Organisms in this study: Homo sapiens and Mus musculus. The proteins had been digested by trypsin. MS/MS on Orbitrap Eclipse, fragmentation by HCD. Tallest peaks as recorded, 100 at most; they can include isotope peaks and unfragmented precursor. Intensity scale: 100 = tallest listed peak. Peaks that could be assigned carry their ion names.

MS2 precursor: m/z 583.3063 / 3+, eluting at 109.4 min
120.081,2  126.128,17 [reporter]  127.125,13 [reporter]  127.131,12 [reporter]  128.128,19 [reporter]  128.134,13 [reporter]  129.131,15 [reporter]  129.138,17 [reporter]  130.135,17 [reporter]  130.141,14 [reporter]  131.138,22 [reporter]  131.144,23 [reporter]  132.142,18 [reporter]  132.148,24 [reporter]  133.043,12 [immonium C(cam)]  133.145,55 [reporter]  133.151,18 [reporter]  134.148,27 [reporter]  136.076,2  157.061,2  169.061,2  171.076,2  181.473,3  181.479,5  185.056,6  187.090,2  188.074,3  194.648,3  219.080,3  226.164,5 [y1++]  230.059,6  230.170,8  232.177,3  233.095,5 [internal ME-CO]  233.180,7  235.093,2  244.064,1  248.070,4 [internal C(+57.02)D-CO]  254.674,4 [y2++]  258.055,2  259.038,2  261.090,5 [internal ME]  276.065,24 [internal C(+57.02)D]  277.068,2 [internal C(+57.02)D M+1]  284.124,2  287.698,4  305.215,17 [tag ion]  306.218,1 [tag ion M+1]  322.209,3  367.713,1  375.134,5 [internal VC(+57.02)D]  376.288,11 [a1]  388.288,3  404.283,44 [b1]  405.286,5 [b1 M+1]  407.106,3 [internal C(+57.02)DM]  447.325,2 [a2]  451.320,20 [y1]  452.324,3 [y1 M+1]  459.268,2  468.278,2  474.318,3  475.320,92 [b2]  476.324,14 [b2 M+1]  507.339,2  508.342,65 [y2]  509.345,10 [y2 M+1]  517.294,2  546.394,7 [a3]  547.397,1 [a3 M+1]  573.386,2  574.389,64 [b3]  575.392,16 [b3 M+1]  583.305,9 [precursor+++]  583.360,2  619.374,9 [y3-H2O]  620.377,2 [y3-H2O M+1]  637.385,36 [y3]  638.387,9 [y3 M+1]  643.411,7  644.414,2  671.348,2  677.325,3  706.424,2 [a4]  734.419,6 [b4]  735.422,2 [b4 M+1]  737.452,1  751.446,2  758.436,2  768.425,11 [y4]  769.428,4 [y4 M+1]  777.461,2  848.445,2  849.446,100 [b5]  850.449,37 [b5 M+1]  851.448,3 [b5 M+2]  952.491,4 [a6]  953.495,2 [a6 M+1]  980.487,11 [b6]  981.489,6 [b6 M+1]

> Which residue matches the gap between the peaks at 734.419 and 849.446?
The two peaks differ by 115.027; this matches aspartate (D), residue mass 115.027.

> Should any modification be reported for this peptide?
Yes, it has a TMTpro tag on the N-terminus, carbamidomethylation on C4 and a TMTpro tag on K10.

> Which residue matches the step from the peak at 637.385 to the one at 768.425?
The residue matching the gap of 131.040 is methionine (M), residue mass 131.040.

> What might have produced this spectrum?
(+304.21)-VAVC(+57.02)DMMEGK(+304.21) (confidence 99%)